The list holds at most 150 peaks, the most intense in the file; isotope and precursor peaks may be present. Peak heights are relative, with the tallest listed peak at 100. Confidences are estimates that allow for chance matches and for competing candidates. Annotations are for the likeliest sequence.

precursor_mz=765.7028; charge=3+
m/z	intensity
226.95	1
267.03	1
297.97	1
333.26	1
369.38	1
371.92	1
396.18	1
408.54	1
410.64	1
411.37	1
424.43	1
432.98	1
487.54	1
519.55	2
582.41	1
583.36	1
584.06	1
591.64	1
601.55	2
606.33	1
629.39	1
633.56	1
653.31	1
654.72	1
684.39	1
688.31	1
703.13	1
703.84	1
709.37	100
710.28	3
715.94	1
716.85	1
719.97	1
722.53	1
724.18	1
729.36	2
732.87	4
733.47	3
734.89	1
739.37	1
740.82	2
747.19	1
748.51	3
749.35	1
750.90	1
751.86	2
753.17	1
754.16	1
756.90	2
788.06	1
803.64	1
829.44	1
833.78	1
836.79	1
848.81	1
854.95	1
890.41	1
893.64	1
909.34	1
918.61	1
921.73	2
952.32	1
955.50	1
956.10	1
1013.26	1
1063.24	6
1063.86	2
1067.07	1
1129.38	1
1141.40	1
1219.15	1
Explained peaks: 519.55: b15^2+
ID: AGAPRGGGGGGGGAGEPGGAERAAGTSR
ID confidence: 60%
Observed mass: 2294.087 Da

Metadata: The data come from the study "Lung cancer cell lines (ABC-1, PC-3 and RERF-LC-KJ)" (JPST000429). Taxon: Homo sapiens. Sample conditions: strain: PC-3; material: cells; health: lung adenocarcinoma. Cleaved with trypsin. The spectra come from LTQ Orbitrap, and fragmentation was by CID. Fragments were measured at unit resolution, so match them within 0.5 m/z.